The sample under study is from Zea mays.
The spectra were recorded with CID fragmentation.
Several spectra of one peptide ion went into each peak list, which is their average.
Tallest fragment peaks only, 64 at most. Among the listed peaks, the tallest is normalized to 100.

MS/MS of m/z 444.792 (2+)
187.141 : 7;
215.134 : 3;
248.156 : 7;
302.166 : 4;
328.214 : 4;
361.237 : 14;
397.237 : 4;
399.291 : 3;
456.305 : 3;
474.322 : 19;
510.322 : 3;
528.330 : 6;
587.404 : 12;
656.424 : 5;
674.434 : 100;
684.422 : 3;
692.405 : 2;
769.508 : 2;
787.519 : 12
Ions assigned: 248.156 [y2+], 361.237 [y3+], 474.322 [y4+], 587.404 [y5+], 674.434 [y6+], 787.519 [y7+], 215.134 [b2+], 302.166 [b3+], 528.330 [b5+], 456.305 [y4-H2O+], 656.424 [y6-H2O+], 769.508 [y7-H2O+], 397.237 [b4-H2O+], 510.322 [b5-H2O+], 187.141 [a2+], 328.214 [internal LLT]
Best match: TLSILLTK
Assignment confidence: 99%
Alternatives: nothing close
PTMs: none; Chemical formula: C41H77N9O12; Monoisotopic mass: 887.5692 Da; Share of listed intensity explained: 96%; Order taken from the database: T7-K8